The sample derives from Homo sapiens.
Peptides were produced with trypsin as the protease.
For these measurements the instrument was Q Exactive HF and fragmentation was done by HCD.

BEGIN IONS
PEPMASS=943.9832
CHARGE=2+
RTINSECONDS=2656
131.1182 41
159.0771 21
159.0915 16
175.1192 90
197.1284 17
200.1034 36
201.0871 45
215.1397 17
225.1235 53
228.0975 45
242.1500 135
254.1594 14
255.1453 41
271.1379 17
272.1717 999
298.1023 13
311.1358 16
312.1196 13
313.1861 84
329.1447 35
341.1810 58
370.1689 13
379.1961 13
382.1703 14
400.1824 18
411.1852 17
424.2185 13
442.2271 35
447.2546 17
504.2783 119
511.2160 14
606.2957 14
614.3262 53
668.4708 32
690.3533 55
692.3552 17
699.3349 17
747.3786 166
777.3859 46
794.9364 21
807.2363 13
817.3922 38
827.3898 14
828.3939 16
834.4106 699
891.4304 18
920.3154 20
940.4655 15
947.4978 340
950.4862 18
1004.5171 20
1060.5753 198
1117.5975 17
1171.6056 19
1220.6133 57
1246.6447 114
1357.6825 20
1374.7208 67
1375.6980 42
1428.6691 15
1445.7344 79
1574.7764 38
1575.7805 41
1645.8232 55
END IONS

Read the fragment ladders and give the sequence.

The precursor ion (m/z 943.9832, charge 2+) has a neutral mass of 1885.952 Da.

y ladder as read from the C-terminus, with water plus a proton (19.018) as the base:
y1 175.1192: +156.1014 = R
y2 272.1717: +97.0525 = P
y ion 614.3262: +342.1545 = a stretch that the mass alone does not identify
y ion 777.3859: +163.0597 = Y
y ion 834.4106: +57.0247 = G
y ion 947.4978: +113.0872 = L/I
y ion 1060.5753: +113.0775 = L/I
y ion 1246.6447: +186.0694 = E(+57.02)
y ion 1374.7208: +128.0761 = Q
y ion 1645.8232: +271.1024 = a stretch that the mass alone does not identify
Going from the last y ion to the whole peptide (MH+): 241.14 = perhaps L/I + Q (order unknown)

b ladder (N-terminus first), start = proton (1.007):
b2 242.1500: +241.1427 = perhaps L/I + Q (order unknown)
b3 313.1861: +71.0361 = A
b4 442.2271: +129.0410 = E
b ion 827.3898: +385.1627 = a stretch that the mass alone does not identify
b ion 940.4655: +113.0757 = L/I

Between the cleavages of b 442.2271 and y 1374.7208, by the precursor mass: 71.02 = A

These singly charged ions give only part of the sequence: [gap 241.1427]AEAQE[+57.0215]LLGY[gap 342.1545]PR. Mass does not tell L from I, so L stands for either.

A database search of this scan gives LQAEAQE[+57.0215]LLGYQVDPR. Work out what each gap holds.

241.1427 Da is LQ, whose residues add up to 241.143.
342.1545 Da is QVD, whose residues add up to 342.154.
The peptide's calculated mass is 1885.953 Da.

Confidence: 0.90
Fragment assignments: 272.17 y2; 834.41 y7; 947.50 y8; 1060.58 y9; 242.15 b2; 1246.64 y10; 175.12 y1; 313.19 b3; 1445.73 y12; 1374.72 y11; 1645.82 y14; 225.12 b2-NH3; 614.33 y5; 777.39 y6; 201.09 internal AE; 255.15 y2-NH3; 1575.78 y13 isotope; 1574.78 y13; 817.39 y7-NH3; 200.10 internal QA; 442.23 b4; 329.14 internal QAE; 1357.68 y11-NH3; 400.18 internal QAEA; 311.14 internal QAE-H2O; 940.47 b8; 827.39 b7; 254.16 y2-H2O; 424.22 b4-H2O; 370.17 y3-NH3